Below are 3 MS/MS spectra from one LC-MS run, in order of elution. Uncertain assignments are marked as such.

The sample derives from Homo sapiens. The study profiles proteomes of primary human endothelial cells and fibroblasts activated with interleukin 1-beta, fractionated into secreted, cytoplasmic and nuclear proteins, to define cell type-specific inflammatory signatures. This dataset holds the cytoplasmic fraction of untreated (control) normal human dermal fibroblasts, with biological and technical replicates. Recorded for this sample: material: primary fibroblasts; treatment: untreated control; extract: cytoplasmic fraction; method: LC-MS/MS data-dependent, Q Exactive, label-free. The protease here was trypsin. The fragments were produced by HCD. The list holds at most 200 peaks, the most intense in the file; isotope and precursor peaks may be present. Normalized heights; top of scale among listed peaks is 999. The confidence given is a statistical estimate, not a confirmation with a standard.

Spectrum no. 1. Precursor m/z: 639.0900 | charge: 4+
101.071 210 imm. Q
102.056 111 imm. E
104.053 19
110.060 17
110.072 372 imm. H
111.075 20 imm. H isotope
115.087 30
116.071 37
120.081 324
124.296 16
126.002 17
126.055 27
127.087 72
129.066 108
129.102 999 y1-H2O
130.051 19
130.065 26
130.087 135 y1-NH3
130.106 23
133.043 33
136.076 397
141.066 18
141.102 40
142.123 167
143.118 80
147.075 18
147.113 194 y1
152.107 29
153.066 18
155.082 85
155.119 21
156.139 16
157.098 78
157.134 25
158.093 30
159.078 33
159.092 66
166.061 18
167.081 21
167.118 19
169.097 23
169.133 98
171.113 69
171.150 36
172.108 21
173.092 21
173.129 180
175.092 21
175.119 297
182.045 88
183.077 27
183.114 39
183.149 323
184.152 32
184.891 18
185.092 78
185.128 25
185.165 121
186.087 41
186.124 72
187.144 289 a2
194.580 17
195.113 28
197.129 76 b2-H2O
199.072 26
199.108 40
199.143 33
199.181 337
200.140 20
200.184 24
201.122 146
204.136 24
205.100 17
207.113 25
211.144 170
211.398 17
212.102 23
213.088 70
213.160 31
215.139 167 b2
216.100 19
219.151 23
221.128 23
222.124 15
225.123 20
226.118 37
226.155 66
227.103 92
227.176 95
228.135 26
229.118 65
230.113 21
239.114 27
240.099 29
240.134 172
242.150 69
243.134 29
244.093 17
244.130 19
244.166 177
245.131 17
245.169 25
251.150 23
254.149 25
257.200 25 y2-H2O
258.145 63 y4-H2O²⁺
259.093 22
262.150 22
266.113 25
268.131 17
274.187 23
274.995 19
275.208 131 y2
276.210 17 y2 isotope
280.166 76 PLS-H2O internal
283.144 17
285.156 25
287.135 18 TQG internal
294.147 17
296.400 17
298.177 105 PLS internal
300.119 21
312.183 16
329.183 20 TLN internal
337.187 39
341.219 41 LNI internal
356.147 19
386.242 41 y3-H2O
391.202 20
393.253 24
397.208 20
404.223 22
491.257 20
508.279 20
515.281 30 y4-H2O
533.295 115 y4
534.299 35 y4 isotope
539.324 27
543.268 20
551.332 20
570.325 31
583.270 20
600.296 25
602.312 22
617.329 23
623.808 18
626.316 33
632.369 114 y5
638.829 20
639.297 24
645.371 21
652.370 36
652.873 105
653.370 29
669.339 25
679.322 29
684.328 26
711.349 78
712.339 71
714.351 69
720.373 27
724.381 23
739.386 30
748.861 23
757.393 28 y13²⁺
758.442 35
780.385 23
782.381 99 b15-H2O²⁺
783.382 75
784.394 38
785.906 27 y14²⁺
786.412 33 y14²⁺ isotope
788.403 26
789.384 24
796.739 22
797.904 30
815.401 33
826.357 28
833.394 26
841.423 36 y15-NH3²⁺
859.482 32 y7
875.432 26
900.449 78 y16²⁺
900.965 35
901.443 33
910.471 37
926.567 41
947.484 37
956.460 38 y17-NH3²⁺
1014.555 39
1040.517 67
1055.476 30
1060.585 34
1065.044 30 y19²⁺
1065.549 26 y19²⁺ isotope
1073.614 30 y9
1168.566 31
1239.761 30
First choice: ITPLSLQ[+0.9840]TQGSSHETLNIVEEKK
Certainty: 65%
Runners-up: ITPLSLQTQ[+0.9840]GSSHETLNIVEEKK, probability 30%
Same sequence; the site is what is uncertain.
Taxon: Homo sapiens

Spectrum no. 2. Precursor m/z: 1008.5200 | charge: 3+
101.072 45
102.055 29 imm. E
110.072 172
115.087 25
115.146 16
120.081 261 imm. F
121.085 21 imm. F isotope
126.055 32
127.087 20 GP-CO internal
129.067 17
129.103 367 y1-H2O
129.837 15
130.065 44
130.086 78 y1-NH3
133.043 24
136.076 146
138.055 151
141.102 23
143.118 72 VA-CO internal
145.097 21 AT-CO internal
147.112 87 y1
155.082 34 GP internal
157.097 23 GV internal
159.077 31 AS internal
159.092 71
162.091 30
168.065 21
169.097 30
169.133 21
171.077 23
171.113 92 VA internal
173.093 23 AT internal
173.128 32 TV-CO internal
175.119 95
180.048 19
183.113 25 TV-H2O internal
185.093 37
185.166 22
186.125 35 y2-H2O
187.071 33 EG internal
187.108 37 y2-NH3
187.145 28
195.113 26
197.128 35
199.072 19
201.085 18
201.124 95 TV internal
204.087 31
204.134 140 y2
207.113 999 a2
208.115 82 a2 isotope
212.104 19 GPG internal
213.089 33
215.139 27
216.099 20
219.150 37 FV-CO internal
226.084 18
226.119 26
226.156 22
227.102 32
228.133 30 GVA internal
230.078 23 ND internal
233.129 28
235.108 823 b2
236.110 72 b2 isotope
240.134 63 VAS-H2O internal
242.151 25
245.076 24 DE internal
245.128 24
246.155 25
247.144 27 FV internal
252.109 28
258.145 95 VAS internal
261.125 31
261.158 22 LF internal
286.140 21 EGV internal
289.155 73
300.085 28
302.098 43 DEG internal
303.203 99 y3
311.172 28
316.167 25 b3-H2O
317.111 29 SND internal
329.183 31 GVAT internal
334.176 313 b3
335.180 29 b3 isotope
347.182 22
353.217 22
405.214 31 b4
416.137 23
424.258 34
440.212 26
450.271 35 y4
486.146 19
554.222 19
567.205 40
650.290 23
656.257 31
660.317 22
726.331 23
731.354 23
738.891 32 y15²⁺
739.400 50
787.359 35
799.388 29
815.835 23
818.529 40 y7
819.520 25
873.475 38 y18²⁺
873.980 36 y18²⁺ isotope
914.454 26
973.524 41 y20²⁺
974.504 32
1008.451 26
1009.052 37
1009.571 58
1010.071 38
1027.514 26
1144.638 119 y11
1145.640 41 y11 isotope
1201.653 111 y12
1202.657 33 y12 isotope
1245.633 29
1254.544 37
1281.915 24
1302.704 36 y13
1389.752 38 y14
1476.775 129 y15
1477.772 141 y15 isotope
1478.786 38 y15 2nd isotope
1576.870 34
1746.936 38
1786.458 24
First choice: SFVASNDEGVATVGLVSSTGPGGDRVLFVGK selected as M+1
Certainty: 75%
Runners-up: SFVASN[+0.9840]DEGVATVGLVSSTGPGGDRVLFVGK, probability 15%
The 1 Da shift has two readings: isotope or deamidation.
Taxon: Homo sapiens

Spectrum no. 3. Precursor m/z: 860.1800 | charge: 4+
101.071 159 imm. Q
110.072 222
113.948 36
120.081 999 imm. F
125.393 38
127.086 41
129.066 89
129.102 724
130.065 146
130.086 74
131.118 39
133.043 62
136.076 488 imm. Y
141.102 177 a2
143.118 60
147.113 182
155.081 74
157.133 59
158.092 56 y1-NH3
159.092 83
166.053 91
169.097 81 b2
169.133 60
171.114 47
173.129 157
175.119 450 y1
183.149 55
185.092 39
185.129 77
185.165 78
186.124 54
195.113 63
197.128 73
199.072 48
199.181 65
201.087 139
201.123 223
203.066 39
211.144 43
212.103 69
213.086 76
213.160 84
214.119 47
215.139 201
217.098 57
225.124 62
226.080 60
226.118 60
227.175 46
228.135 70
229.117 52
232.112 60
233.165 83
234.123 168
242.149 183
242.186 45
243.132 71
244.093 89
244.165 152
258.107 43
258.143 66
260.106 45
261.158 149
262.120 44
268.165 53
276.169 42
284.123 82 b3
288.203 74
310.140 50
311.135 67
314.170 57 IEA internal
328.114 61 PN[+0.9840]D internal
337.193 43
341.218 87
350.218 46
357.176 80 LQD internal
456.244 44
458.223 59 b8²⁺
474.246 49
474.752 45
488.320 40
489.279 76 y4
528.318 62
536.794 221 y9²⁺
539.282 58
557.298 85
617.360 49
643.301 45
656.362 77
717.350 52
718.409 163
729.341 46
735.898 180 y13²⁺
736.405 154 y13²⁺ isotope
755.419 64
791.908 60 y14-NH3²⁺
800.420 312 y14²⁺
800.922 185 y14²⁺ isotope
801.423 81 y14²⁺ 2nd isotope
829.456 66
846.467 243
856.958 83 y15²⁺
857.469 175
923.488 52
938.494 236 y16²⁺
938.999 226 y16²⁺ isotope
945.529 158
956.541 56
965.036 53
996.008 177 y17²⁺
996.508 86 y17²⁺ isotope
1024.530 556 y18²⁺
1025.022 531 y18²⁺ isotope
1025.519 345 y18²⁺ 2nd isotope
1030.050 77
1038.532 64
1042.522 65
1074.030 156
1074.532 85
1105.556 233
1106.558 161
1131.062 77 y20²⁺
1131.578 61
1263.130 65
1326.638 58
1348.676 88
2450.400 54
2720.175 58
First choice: APN[+0.9840]DFKLQDFNVGDYIEAVLDRNLAENISR
Certainty: 45%
Runners-up: APNDFKLQ[+0.9840]DFNVGDYIEAVLDRNLAENISR, probability 25%; APNDFKLQDFN[+0.9840]VGDYIEAVLDRNLAENISR, probability 15%
Same sequence; the site is what is uncertain.
Taxon: Homo sapiens